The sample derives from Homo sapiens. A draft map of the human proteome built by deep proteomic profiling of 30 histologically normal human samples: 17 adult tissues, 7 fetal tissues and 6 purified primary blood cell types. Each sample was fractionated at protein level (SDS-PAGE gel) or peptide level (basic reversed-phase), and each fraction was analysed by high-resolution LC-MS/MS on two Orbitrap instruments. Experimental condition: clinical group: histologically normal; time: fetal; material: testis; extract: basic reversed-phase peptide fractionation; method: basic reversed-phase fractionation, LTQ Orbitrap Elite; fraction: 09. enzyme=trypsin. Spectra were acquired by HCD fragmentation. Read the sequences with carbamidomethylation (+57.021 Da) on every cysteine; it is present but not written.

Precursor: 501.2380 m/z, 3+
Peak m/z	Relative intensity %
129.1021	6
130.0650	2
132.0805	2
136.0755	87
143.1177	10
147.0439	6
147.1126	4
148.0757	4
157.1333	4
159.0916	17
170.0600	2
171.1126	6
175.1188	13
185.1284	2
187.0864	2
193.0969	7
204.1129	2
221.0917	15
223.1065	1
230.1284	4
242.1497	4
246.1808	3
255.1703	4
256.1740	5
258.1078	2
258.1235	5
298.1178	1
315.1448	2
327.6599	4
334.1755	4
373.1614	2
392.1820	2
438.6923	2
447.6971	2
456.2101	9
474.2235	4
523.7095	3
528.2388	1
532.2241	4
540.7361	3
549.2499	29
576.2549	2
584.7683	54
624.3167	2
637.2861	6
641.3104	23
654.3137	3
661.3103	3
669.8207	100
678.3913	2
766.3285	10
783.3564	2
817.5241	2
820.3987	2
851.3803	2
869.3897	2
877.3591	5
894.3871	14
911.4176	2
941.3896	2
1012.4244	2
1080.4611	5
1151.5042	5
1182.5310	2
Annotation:
| m/z | ion |
|---|---|
| 136.0755 | imm Y |
| 143.1177 | internal GL-28 |
| 157.1333 | internal LA-28 |
| 159.0916 | imm W |
| 171.1126 | internal GL |
| 175.1188 | y1 |
| 185.1284 | internal LA |
| 193.0969 | a2 |
| 221.0917 | b2 |
| 230.1284 | internal AW-28 |
| 242.1497 | internal GLA |
| 258.1078 | internal QE |
| 258.1235 | internal AW |
| 315.1448 | internal WQ |
| 327.6599 | y4^2 |
| 334.1755 | b3 |
| 392.1820 | y5^2 |
| 447.6971 | y6-17^2 |
| 456.2101 | y6^2 |
| 474.2235 | y3-17 |
| 540.7361 | y7-17^2 |
| 549.2499 | y7^2 |
| 576.2549 | y8-17^2 |
| 584.7683 | y8^2 |
| 637.2861 | y4-17 |
| 641.3104 | y9^2 |
| 654.3137 | y4 |
| 661.3103 | y10-17^2 |
| 669.8207 | y10^2 |
| 766.3285 | y5-17 |
| 783.3564 | y5 |
| 894.3871 | y6-17 |
| 911.4176 | y6 |
| 1080.4611 | y7-17 |
| 1151.5042 | y8-17 |
Peptide call: YGLAWQEYCRR
Conf.: 99%
Theoretical neutral mass: 1500.6932 Da
Cleavages seen: 8 of 10
Protein: Delta(14)-sterol reductase TM7SF2 (TM7SF2, O76062)
Residues: 398-408
Measured neutral mass: 1500.692 Da